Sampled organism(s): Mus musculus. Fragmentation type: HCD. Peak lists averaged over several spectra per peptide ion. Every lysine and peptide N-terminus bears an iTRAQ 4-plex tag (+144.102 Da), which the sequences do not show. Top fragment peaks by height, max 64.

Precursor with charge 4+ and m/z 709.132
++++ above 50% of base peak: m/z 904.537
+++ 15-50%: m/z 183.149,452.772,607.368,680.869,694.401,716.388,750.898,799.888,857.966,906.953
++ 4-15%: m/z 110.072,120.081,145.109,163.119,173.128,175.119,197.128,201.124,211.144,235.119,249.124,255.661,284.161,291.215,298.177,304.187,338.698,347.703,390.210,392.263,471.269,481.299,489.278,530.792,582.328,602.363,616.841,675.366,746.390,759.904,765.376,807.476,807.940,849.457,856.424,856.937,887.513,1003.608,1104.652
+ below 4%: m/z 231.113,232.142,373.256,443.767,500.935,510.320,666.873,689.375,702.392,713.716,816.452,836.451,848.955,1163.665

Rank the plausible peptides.
* SASVLSKSDS[+79.9663]QASLTVPLSPHVVR (95%)

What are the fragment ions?
* 175.119 = y1
* 373.256 = y3
* 510.320 = y4
* 255.661 = y4^2
* 607.368 = y5
* 304.187 = y5^2
* 694.401 = y6
* 347.703 = y6^2
* 807.476 = y7
* 904.537 = y8
* 452.772 = y8^2
* 1003.608 = y9
* 1104.652 = y10
* 232.142 = b1
* 390.210 = b3
* 489.278 = b4
* 602.363 = b5
* 481.299 = b7^2
* 582.328 = b9^2
* 765.376 = b12^2
* 338.698 = y6-H2O^2
* 887.513 = y8-NH3
* 443.767 = y8-H2O^2
* 471.269 = b4-H2O
* 616.841 = b10-H3PO4^2
* 680.869 = b11-H3PO4^2
* 716.388 = b12-H3PO4^2
* 759.904 = b13-H3PO4^2
* 799.888 = b13-H2O^2
* 816.452 = b14-H3PO4^2
* 856.424 = b14-H2O^2
* 906.953 = b15-H2O^2
* 173.128 = int. LS-CO
* 183.149 = int. PL-CO
* 197.128 = int. VP
* 201.124 = int. LS
* 211.144 = int. PL
* 235.119 = int. PH
* 298.177 = int. TVP
* 110.072 = immonium H
* 145.109 = cleaved tag
* 856.937 = b14-H2O^2+i

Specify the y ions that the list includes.
y1, y3, y4, y5, y6, y7, y8, y9 and y10.

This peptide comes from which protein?
Guanine nucleotide exchange protein SMCR8 (Smcr8, Q3UMB5), residues 479 to 502.

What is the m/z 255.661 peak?
It is y4^2 at m/z 255.661: the last 4 residues (HVVR), charge 2+.

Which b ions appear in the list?
b1, b3, b4, b5, b7, b9 and b12.